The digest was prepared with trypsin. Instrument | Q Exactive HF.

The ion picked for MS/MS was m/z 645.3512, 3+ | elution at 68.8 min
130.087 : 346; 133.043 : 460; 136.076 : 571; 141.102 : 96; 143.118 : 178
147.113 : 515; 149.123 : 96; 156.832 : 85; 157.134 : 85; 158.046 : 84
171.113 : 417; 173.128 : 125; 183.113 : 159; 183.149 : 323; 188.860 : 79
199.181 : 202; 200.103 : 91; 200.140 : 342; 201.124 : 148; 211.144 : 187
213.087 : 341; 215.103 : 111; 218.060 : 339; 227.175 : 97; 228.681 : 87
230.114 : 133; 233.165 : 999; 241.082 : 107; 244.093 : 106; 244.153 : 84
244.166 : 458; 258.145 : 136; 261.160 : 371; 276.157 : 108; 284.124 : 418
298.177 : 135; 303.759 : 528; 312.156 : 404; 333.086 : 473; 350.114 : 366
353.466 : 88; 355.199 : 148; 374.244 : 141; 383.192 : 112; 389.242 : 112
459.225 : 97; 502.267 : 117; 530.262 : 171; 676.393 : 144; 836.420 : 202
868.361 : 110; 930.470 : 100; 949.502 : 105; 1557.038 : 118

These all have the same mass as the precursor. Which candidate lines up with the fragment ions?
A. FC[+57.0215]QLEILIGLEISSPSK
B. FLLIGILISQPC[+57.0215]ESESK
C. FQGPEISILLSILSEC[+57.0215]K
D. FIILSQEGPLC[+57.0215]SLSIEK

It's D: FIILSQEGPLC[+57.0215]SLSIEK. b and y ions matched to peaks: 1 for A, 3 for B, 3 for C and 8 for D.

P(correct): 0.99
Marked peaks:
147.113 y1 +K
276.157 y2 +E
389.242 y3 +I
676.393 y6 +SLS
836.420 y7 +C[+57.0215]
949.502 y8 +L
261.160 b2 +FI
374.244 b3 +I
130.087 y1-NH3
258.145 y2-H2O
233.165 a2
284.124 internal EGP
133.043 immonium C(cam)